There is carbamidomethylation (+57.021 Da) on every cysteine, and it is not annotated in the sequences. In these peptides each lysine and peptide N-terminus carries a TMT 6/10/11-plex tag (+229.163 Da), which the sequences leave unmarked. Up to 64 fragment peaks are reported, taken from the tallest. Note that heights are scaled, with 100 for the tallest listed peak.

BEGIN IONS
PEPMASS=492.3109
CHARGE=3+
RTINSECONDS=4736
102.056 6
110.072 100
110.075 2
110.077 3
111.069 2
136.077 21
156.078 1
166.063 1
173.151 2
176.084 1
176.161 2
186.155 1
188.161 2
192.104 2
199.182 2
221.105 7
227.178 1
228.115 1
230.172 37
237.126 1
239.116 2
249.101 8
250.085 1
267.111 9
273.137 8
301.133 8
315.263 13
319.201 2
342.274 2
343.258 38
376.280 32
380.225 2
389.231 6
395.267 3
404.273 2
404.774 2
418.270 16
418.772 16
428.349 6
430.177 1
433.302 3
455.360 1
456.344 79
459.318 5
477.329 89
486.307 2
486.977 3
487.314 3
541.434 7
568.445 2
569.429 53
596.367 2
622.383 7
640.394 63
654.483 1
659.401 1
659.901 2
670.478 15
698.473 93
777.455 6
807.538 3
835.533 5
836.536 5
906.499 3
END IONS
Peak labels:
102.06 immonium E
110.07 immonium H
136.08 immonium Y
199.18 int LI-CO
227.18 int LI
230.17 cleaved tag
239.12 int EH-CO
249.10 int EH-H2O
267.11 int EH
273.14 int HY-CO
301.13 int HY
315.26 a1
343.26 b1
376.28 y1
380.23 y4-H2O++
389.23 y4++
418.27 b5++
418.77 b5++ isotope
428.35 a2
430.18 int EHY
456.34 b2
459.32 y2-H2O
477.33 y2
486.31 prec-H2O+++
541.43 a3
569.43 b3
622.38 y3-H2O
640.39 y3
670.48 a4
698.47 b4
777.46 y4
807.54 a5
835.53 b5
836.54 b5 isotope
906.50 y5
Proposed sequence: ILIEHYTK
Assignment confidence: confident
Mods: only the fixed ones
Elemental formula: C64[13C]8H117N13[15N]2O17
Explained intensity: 93%
Bond coverage: 7 of 7
Source protein: Uncharacterized protein (Dhaf_0672, B8FVV1)
Position in protein: 529-536

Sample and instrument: Taxon: Desulfitobacterium hafniense DCB-2. Experimental condition: strain: DCB-2; material: cells; extract: OFF-Gel peptide fraction; fraction: 09. Proteolysis: trypsin. Fragmentation: HCD; instrument: Orbitrap Fusion Lumos.